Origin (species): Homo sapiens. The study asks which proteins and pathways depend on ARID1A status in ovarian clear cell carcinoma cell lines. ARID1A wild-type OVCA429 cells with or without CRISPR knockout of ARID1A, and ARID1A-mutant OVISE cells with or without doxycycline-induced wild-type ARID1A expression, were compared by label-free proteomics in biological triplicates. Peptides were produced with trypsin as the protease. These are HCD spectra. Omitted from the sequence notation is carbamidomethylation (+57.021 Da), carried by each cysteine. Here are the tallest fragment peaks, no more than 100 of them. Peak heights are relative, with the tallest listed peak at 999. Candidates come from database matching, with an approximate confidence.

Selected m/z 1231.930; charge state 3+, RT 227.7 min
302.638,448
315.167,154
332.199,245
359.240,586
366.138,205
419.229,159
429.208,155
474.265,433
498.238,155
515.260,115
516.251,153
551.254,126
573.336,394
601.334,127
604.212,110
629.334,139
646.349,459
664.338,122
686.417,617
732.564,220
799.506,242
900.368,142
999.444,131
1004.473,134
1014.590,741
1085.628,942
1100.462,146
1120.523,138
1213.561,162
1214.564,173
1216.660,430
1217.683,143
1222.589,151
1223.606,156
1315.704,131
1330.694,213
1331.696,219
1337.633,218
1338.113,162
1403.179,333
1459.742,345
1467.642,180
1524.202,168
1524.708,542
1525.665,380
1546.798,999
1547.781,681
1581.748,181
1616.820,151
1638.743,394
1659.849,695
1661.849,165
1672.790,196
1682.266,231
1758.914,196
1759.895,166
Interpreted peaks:
m/z 315.167: internal ISN
m/z 332.199: b3
m/z 359.240: y3
m/z 419.229: b4
m/z 429.208: internal SNLN
m/z 474.265: y4
m/z 515.260: b5-H2O
m/z 516.251: b5-NH3
m/z 573.336: y5
m/z 629.334: b6-NH3
m/z 646.349: b6
m/z 686.417: y6
m/z 799.506: y7
m/z 1014.590: y9
m/z 1085.628: y10
m/z 1216.660: y11
m/z 1330.694: y12
m/z 1331.696: y12 isotope
m/z 1337.633: y24^2+
m/z 1403.179: y25^2+
m/z 1459.742: y13
m/z 1524.708: y27^2+
m/z 1546.798: y14
m/z 1659.849: y15
m/z 1672.790: y30-H2O^2+
m/z 1758.914: y16
Match: AFISNLNEMN(+0.98)DYAGQHEVISENMASQIIVDLAR
Estimated probability: 40%
Close rivals: AFISNLNEMNDYAGQ(+0.98)HEVISENMASQIIVDLAR - 35%; AFISNLNEMNDYAGQHEVISENMASQIIVDLAR with an M+1 precursor - 15%; AFISNLNEMNDYAGQHEVISEN(+0.98)MASQIIVDLAR - 5%
From protein: Formin-binding protein 1 (FNBP1, Q96RU3)
Observed mass: 3692.768 Da